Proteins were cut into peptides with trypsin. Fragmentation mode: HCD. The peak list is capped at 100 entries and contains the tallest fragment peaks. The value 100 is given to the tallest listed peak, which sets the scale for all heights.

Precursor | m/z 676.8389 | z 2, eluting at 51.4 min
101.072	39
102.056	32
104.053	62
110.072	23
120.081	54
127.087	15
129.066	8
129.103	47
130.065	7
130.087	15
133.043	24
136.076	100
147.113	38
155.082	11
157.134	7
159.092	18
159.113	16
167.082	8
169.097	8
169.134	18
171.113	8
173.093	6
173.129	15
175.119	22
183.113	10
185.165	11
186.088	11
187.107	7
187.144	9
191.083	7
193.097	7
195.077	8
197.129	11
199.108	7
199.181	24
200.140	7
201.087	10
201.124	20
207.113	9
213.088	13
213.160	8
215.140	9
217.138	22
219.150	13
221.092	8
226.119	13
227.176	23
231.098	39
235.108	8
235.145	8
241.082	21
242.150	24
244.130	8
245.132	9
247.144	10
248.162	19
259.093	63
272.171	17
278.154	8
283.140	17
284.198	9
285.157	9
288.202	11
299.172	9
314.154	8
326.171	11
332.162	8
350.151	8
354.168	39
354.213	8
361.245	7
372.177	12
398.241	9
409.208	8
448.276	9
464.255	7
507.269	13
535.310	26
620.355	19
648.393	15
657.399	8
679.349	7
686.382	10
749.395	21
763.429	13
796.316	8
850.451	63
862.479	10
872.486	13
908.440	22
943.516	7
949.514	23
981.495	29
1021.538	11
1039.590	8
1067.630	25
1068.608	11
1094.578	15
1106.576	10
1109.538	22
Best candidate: EELMSDISSITK (99%)
Modifications: none | Precursor mass error: +6.8 ppm | Matched intensity: 33% | Bonds covered: 9 of 11 | Observed mass: 1351.663 Da | Residues the ladder does not order: S5-D6
Fragment assignments: a1+ at 102.056; immonium M at 104.053; y1-H2O+ at 129.103; y1-NH3+ at 130.087; y1+ at 147.113; a2+ at 231.098; b2-H2O+ at 241.082; y2+ at 248.162; b2+ at 259.093; int. LMS-H2O at 314.154; int. LMS at 332.162; b3-H2O+ at 354.168; y3+ at 361.245; b3+ at 372.177; y4+ at 448.276; y5+ at 535.310; y6+ at 648.393; y8+ at 850.451; y9+ at 981.495; y10+ at 1094.578